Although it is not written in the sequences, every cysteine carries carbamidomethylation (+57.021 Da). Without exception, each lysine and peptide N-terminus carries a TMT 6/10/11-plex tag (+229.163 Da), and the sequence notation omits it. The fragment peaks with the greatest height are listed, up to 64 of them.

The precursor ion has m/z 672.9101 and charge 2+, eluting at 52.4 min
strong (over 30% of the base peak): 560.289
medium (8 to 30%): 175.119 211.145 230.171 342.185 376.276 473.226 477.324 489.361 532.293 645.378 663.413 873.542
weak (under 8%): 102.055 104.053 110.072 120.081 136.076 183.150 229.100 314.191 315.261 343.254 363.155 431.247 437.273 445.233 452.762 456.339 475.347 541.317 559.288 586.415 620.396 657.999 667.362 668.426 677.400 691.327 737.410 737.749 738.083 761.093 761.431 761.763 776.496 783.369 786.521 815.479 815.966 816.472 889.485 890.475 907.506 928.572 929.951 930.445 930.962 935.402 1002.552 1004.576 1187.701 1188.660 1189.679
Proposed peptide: LLPDFLLER
Chance of being right: 0.90
Modifications: only the fixed ones
Chemical formula: C61[13C]4H106N13[15N]O16
Theoretical neutral mass: 1343.8016 Da
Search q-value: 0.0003
Observed mass: 1343.806 Da
Order not shown by the fragments: P3-D4, L7-E8
Peaks accounted for: 102.055 [E immonium] | 120.081 [F immonium] | 175.119 [y1] | 230.171 [whole tag] | 315.261 [a1] | 343.254 [b1] | 456.339 [b2] | 668.426 [b4] | 677.400 [y5] | 815.479 [b5] | 889.485 [y7] | 928.572 [b6] | 1002.552 [y8]

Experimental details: Material from Rattus norvegicus was analysed. Sample conditions: material: adenohypophysis; multiplexed conditions: negative control and GnRH (gonadorelin) treated. The digesting enzyme was trypsin. Recorded with HCD fragmentation (instrument: Q Exactive HF).